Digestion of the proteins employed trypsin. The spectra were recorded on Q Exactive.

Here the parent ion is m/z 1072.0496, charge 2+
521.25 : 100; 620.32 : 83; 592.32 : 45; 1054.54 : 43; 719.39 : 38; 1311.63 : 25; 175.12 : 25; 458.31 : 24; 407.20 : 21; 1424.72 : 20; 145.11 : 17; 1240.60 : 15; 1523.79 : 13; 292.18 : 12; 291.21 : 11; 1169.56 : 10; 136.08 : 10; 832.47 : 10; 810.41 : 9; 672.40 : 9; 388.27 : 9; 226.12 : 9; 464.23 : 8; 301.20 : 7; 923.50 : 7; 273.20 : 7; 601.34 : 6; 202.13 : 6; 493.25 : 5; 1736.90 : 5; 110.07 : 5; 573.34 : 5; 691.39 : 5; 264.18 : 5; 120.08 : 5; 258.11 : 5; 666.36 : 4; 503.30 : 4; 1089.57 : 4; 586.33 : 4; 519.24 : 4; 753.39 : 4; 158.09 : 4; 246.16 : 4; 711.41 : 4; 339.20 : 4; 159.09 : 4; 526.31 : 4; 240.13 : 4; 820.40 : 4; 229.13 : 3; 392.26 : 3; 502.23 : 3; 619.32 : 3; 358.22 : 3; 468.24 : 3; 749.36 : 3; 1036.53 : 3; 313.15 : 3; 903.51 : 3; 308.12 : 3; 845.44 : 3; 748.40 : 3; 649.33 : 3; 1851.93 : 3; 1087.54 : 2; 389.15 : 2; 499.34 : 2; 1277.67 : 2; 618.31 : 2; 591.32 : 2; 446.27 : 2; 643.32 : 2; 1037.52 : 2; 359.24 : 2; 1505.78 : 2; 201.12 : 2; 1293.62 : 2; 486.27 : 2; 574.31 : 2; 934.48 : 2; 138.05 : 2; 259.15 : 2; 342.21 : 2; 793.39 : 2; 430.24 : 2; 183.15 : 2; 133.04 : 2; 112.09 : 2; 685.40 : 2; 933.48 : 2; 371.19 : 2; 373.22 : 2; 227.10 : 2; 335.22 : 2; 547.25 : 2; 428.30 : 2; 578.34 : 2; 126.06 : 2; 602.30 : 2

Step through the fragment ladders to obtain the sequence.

The uncharged mass of the precursor at m/z 1072.0496 (2+) is 2142.085 Da.

The y series is read from the C-terminus and starts from water plus a proton (19.018):
y1 175.12: +156.10 = R
y2 246.16: +71.04 = A
y3 359.24: +113.08 = L/I
y4 446.27: +87.03 = S
y5 503.30: +57.03 = G
y6 666.36: +163.06 = Y
y7 753.39: +87.03 = S
y8 810.41: +57.02 = G
y9 923.50: +113.09 = L/I
y10 1054.54: +131.04 = M
y11 1169.56: +115.02 = D
y12 1240.60: +71.04 = A
y13 1311.63: +71.03 = A
y14 1424.72: +113.09 = L/I
y15 1523.79: +99.07 = V
y? 1736.90: +213.11 = a gap that fits G + R, or N + V (order open)
y? 1851.93: +115.03 = D
Delta (MH+ - last y): 291.16 = F with the terminal +144.10

We read the b series from the N-terminus, starting from a proton (1.007):
b1 292.18: +291.17 = F with the terminal +144.10
b2 407.20: +115.02 = D
b3 464.23: +57.03 = G
b4 521.25: +57.02 = G
b5 620.32: +99.07 = V
b6 719.39: +99.07 = V
b7 832.47: +113.08 = L/I
b8 903.51: +71.04 = A
b? 1089.57: +186.06 = a gap that fits W, or A + D, or E + G (order open)

The spectrum matches [+144.1021]-FDGGVVIAADMLGSYGSLAR, whose calculated mass is 2142.090 Da. The steps do not tell L from I, so the letters chosen there are not shown by the ladders.

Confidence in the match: 99%
Ion assignments: {"112.09": "immonium R-NH3", "120.08": "immonium F", "136.08": "immonium Y", "145.11": "intact tag", "158.09": "y1-NH3", "175.12": "y1", "201.12": "internal-SL", "229.13": "y2-NH3", "246.16": "y2", "258.11": "internal-AAD", "264.18": "a1", "292.18": "b1", "308.12": "internal-GSY", "342.21": "y3-NH3", "359.24": "y3", "371.19": "internal-IAAD", "389.15": "internal-AADM", "407.20": "b2", "446.27": "y4", "464.23": "b3", "486.27": "y5-NH3", "493.25": "a4", "503.30": "y5", "521.25": "b4", "592.32": "a5", "602.30": "b5-H2O", "620.32": "b5", "649.33": "y6-NH3", "666.36": "y6", "691.39": "a6", "719.39": "b6", "753.39": "y7", "793.39": "y8-NH3", "810.41": "y8", "832.47": "b7", "903.51": "b8", "923.50": "y9", "1036.53": "y10-H2O", "1037.52": "y10-NH3", "1054.54": "y10", "1089.57": "b10", "1169.56": "y11", "1240.60": "y12", "1293.62": "y13-H2O", "1311.63": "y13", "1424.72": "y14", "1505.78": "y15-H2O", "1523.79": "y15", "1736.90": "y18", "1851.93": "y19"}